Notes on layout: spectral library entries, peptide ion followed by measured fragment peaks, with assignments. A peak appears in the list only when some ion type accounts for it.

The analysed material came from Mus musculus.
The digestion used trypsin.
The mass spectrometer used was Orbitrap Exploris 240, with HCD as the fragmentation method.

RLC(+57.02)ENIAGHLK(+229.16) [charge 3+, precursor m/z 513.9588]
110.071 | 84 = Imm-H
112.087 | 5 = Imm-R-17
167.092 | 10 = internal GH-28
195.087 | 9 = internal GH
230.169 | 64 = intact tag
270.192 | 4 = b2
313.713 | 22 = y3^2
337.158 | 4 = b5^2
342.223 | 4 = y4^2
376.275 | 100 = y1
430.223 | 9 = b3
489.359 | 61 = y2
559.264 | 17 = b4
626.417 | 8 = y3
645.313 | 5 = a5
656.281 | 8 = b5-17
673.307 | 50 = b5
683.439 | 21 = y4
754.477 | 13 = y5
758.396 | 19 = a6
786.392 | 16 = b6
829.435 | 11 = a7
857.429 | 10 = b7
886.456 | 15 = a8
914.450 | 35 = b8
How sure: confident, 99%

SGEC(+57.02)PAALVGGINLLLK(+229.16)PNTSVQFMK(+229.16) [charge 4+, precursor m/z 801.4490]
120.081 | 45 = Imm-F
133.043 | 32 = Imm-C(cam)
145.061 | 12 = b2
169.097 | 13 = internal PA
200.139 | 15 = internal IN-28
212.103 | 16 = internal PN
214.118 | 12 = internal VGG
228.134 | 27 = internal IN
230.170 | 91 = intact tag
240.134 | 25 = internal PAA
274.103 | 23 = b3
290.080 | 18 = internal EC(+57.02)
313.150 | 15 = internal PNT
329.127 | 9 = internal C(+57.02)PA
341.218 | 8 = internal INL
342.177 | 11 = internal GGIN
353.218 | 21 = internal PAAL
376.275 | 100 = y1
400.164 | 9 = internal C(+57.02)PAA
434.134 | 21 = b4
452.287 | 12 = internal PAALV
471.349 | 35 = internal LK(+229.16)
507.316 | 83 = y2
584.433 | 32 = internal LLK(+229.16)
602.223 | 9 = b6
654.384 | 94 = y3
673.259 | 28 = b7
765.414 | 14 = y4-17
782.442 | 52 = y4
786.344 | 31 = b8
819.475 | 45 = y10^2
876.017 | 48 = y11^2
881.510 | 13 = y5
885.414 | 17 = b9
932.560 | 31 = y12^2
968.542 | 10 = y6
999.456 | 21 = b11
1046.123 | 9 = y14^2
1226.584 | 9 = b13
1263.660 | 8 = y9-17
1280.686 | 68 = y9
How sure: confident, 99%

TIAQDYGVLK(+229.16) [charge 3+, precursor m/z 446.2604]
136.076 | 43 = Imm-Y
172.108 | 2 = internal AQ-28
187.144 | 47 = a2
200.103 | 10 = internal AQ
215.139 | 12 = b2
221.092 | 2 = internal YG
230.170 | 15 = intact tag
244.093 | 7 = internal QD
245.183 | 4 = y2^2
251.102 | 4 = internal DY-28
279.097 | 3 = internal DY
286.176 | 4 = b3
315.130 | 19 = internal AQD
336.118 | 5 = internal DYG
376.275 | 100 = y1
407.156 | 2 = internal QDY
414.234 | 3 = b4
489.359 | 92 = y2
529.261 | 6 = b5
588.427 | 6 = y3
645.449 | 15 = y4
808.511 | 3 = y5
923.538 | 5 = y6
How sure: confident, 99%

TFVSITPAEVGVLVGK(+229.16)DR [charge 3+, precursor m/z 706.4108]
120.081 | 83 = Imm-F
141.102 | 7 = internal PA-28
169.097 | 11 = internal PA
173.128 | 13 = internal SI-28
175.119 | 22 = y1
187.107 | 7 = internal VS
199.107 | 4 = internal TP
201.123 | 10 = internal SI
215.139 | 5 = internal IT
221.128 | 100 = a2
230.170 | 20 = intact tag
249.123 | 53 = b2
270.144 | 5 = internal TPA
284.160 | 4 = internal SIT-18
298.139 | 17 = internal PAE
302.171 | 7 = internal SIT
348.191 | 6 = b3
397.208 | 5 = internal PAEV
399.186 | 6 = internal TPAE
417.213 | 10 = b4-18
536.837 | 4 = y8^2
586.372 | 11 = y9^2
650.893 | 6 = y10^2
686.411 | 9 = y11^2
704.426 | 10 = y4
734.937 | 73 = y12^2
785.461 | 28 = y13^2
803.493 | 8 = y5
885.519 | 11 = y15^2
899.553 | 4 = y6-17
916.578 | 14 = y6
935.054 | 4 = y16^2
1015.645 | 4 = y7
1055.644 | 5 = y8-17
1072.667 | 30 = y8
1171.737 | 13 = y9
1300.778 | 7 = y10
1371.817 | 6 = y11
1468.869 | 17 = y12
How sure: confident, 99%

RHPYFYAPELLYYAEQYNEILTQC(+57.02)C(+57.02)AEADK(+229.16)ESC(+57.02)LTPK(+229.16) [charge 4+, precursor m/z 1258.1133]
136.075 | 53 = Imm-Y
227.102 | 14 = internal PE
235.107 | 6 = internal YA
244.092 | 10 = internal NE
278.113 | 7 = internal YN
294.167 | 17 = b2
299.139 | 7 = internal YY-28
327.133 | 7 = internal YY
329.145 | 8 = internal AEQ
340.186 | 22 = internal PEL
357.177 | 7 = internal NEI
376.281 | 9 = y1
407.155 | 11 = internal YNE
453.271 | 7 = internal PELL
468.229 | 9 = b7^2
473.332 | 100 = y2
554.282 | 9 = b4
574.380 | 20 = y3
581.276 | 37 = b9^2
637.818 | 50 = b10^2
694.361 | 32 = b11^2
701.351 | 11 = b5
710.918 | 27 = y8^2
768.430 | 6 = y9^2
775.892 | 21 = b12^2
776.393 | 23 = b12^2 13C
803.950 | 10 = y10^2
836.419 | 8 = a6
847.495 | 6 = y5
857.424 | 9 = b13^2
857.924 | 11 = b13^2 13C
864.414 | 19 = b6
868.472 | 8 = y11^2
892.942 | 6 = b14^2
893.444 | 8 = b14^2 13C
903.989 | 8 = y12^2
907.456 | 15 = a7
934.527 | 12 = y6
935.452 | 65 = b7
984.006 | 11 = y13^2
1064.021 | 23 = y14^2
1119.539 | 10 = y15-17^2
1128.049 | 15 = y15^2
1161.547 | 32 = b9
1178.575 | 35 = y16^2
1224.568 | 6 = b19^2
1225.068 | 11 = b19^2 13C
1226.609 | 7 = y17-17^2
1235.116 | 30 = y17^2
1274.631 | 23 = b10
1291.658 | 12 = y18^2
1359.720 | 13 = a11
1387.714 | 30 = b11
1413.202 | 7 = y20^2
1420.829 | 11 = y8
1522.783 | 8 = a12
1550.775 | 18 = b12
1551.777 | 20 = b12 13C
How sure: confident, 99%